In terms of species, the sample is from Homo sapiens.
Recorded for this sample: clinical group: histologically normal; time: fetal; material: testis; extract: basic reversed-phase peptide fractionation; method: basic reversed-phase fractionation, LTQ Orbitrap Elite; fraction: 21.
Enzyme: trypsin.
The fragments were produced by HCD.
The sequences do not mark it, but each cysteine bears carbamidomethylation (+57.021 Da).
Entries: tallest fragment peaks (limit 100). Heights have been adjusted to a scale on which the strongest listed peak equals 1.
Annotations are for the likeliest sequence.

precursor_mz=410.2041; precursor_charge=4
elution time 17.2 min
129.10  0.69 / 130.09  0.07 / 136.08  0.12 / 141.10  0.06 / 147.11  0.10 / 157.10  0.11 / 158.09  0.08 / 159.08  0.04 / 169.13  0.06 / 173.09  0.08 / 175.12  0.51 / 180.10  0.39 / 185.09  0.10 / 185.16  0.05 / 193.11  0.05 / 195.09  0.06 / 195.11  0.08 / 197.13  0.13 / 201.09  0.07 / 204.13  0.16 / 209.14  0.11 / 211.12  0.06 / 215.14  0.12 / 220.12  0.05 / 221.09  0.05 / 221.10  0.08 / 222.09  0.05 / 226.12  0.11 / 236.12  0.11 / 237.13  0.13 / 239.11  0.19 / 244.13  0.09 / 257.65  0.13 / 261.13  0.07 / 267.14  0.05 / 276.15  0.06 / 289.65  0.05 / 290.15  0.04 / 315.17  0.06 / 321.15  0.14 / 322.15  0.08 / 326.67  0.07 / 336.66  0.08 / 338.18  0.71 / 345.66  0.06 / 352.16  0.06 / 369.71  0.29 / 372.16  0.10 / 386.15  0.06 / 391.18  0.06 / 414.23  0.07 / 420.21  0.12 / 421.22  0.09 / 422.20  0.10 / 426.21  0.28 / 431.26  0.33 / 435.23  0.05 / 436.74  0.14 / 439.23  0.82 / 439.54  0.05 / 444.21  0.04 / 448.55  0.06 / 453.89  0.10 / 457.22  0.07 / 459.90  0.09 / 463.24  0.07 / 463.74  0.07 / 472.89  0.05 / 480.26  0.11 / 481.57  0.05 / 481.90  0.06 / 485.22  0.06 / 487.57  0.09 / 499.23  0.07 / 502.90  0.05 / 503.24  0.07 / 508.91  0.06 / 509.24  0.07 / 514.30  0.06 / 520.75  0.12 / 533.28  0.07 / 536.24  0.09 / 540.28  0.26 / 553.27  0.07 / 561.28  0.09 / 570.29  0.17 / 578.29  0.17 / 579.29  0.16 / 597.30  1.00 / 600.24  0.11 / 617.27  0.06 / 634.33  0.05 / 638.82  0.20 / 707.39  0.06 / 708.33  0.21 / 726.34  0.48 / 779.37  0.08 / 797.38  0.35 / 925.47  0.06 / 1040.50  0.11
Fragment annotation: {"175.12": "y1+", "338.18": "y2+", "439.23": "y3+", "220.12": "y3++", "540.28": "y4+", "597.30": "y5+", "726.34": "y6+", "797.38": "y7+", "925.47": "y8+", "463.24": "y8++", "1040.50": "y9+", "520.75": "y9++", "570.29": "y10++", "638.82": "y11++", "426.21": "y11+++", "459.90": "y12+++", "508.91": "y13+++", "261.13": "b2+", "499.23": "b4+", "421.22": "b7++", "158.09": "y1-NH3+", "321.15": "y2-NH3+", "422.20": "y3-NH3+", "579.29": "y5-H2O+", "290.15": "y5-H2O++", "708.33": "y6-H2O+", "779.37": "y7-H2O+", "561.28": "y10-H2O++", "197.13": "b2-CH4SO+", "435.23": "b4-CH4SO+", "159.08": "int(GT)", "173.09": "int(AE-CO)", "201.09": "int(AE)", "209.14": "int(HV-CO)", "211.12": "int(TH-CO)", "221.10": "int(TH-H2O)", "237.13": "int(HV)", "239.11": "int(TH)", "244.13": "int(DK)", "315.17": "int(DKA)", "352.16": "int(HVD)", "386.15": "int(M[+15.9949]TH)", "414.23": "int(VDKA)", "444.21": "int(DKAE)", "485.22": "int(M[+15.9949]THV)", "136.08": "Y immonium", "463.74": "y8++ iso1", "509.24": "y13+++ iso1"}
Potential peptides:
- LM[+15.9949]THVDKAEGTTYR, probability 99%
Modified residues: oxidation on M2 | Formula: C69H112N20O24S | Error: -0.4 ppm | Backbone bonds with an ion: 13 of 13 | Source protein: AP-3 complex subunit delta-1 (AP3D1, O14617) | Residues: 380-393 | Taxon: Homo sapiens | Precursor neutral mass: 1636.787 Da | Order taken from the database: none